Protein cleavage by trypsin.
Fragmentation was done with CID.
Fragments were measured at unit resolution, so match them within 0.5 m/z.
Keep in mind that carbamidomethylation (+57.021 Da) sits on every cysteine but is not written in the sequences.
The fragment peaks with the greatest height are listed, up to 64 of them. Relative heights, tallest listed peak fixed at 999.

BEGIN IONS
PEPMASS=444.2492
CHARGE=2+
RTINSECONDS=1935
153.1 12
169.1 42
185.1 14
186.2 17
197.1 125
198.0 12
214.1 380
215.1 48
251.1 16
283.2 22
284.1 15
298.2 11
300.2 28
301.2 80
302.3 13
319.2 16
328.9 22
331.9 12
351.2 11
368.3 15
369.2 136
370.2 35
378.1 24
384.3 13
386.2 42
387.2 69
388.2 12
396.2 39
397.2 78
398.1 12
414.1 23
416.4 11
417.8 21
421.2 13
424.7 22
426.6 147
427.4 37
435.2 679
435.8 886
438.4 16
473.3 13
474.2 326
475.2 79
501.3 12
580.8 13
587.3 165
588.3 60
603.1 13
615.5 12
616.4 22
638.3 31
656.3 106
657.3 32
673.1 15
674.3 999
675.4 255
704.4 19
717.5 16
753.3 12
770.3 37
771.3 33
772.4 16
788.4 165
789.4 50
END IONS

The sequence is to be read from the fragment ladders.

The precursor m/z of 444.2492 at charge 2+ translates to a neutral mass of 886.484 Da.

y ladder, read from the C-terminal end, beginning with water plus a proton (19.018):
y 300.2: +281.2 = a stretch of undetermined residues
y 387.2: +87.0 = S
y 474.2: +87.0 = S
y 587.3: +113.1 = L/I
y 674.3: +87.0 = S
y 788.4: +114.1 = N
From the final y ion to the full peptide (MH+): 99.1 = V

b series from the N-terminal end, starting value H+ (1.007):
b2 214.1: +213.1 = tentatively G + R, or N + V, order unknown
b3 301.2: +87.1 = S
b4 414.1: +112.9 = L/I
b6 588.3: +174.2 = tentatively S + S
The last b ion falls 281.2 short of MH+ minus water, which corresponds to a stretch of undetermined residues

These steps get as far as VNSLSS[gap 281.2], leaving the gaps open. L = Leu or Ile.

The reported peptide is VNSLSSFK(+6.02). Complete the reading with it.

281.2: FK(+6.02), 281.184 by calculation
The whole peptide comes to 886.486 Da, against 886.484 measured.

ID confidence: almost certain
Matched peaks: b2-NH3 at 197.1; b2 at 214.1; y2 at 300.2; b3 at 301.2; y3-H2O at 369.2; y3 at 387.2; y3 iso1 at 388.2; b4-H2O at 396.2; b4-NH3 at 397.2; b4-NH3 iso1 at 398.1; b4 at 414.1; precursor-H2O²⁺ at 435.2; y4 at 474.2; y4 iso1 at 475.2; y5 at 587.3; b6 at 588.3; y6-H2O at 656.3; y6 at 674.3; y6 iso1 at 675.4; y7-H2O at 770.3; y7 at 788.4; y7 iso1 at 789.4